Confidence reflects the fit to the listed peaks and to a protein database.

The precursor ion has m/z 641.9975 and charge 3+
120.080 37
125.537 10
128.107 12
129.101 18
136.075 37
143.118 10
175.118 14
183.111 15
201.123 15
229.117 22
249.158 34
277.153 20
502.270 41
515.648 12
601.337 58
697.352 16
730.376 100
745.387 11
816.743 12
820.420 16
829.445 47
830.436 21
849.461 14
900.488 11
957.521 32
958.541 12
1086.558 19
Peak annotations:
120.080 → Imm-F
136.075 → Imm-Y
175.118 → y1+
201.123 → internal VE-CO
229.117 → internal VE
249.158 → a2+
277.153 → b2+
502.270 → y4+
601.337 → y5+
730.376 → y6+
820.420 → b7-H2O+
829.445 → y7+
900.488 → y8+
957.521 → y9+
1086.558 → y10+
ID: YIAETFLEGAVEVNNVR
Estimated confidence: high
PTMs: none | Calculated monoisotopic mass: 1922.9738 Da | Error: -1.6 ppm | Explained intensity: 75% | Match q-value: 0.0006 | Measured neutral mass: 1922.971 Da

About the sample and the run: Proteins were digested with trypsin. The measurements used Orbitrap Exploris 480 as the mass spectrometer and HCD for fragmentation.